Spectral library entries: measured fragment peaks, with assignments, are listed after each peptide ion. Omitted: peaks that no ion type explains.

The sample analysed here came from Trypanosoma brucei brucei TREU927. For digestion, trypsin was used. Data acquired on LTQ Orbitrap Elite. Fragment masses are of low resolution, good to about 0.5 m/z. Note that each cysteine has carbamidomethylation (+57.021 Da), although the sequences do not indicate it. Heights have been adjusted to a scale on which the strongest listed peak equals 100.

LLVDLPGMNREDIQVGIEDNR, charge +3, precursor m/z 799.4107
441.23 4% [b4], 554.38 9% [b5]
703.39 12% [y6], 704.54 5% [y6 iso1]
722.54 3% [y12++], 839.50 4% [b8]
845.12 3% [y14++], 922.22 100% [y16++]
930.60 3% [y8], 978.77 9% [y17++]
1036.31 26% [y18++], 1085.84 36% [y19++]
Posterior probability: 0.99

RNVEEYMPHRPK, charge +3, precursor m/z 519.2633
244.23 7% [y2], 269.32 16% [y4++]
317.75 73% [y5++], 370.18 6% [b3]
400.33 14% [y3], 464.77 37% [y7++]
501.36 26% [b8-H2O++], 537.36 18% [y4]
538.37 9% [y4 iso1], 578.96 10% [b9++]
628.29 63% [b5], 629.36 15% [b5 iso1]
634.32 100% [y5], 635.39 40% [y5 iso1]
656.98 24% [b10++], 791.37 76% [b6]
792.41 29% [b6 iso1], 922.40 38% [b7]
923.51 18% [b7 iso1]
Posterior probability: 0.99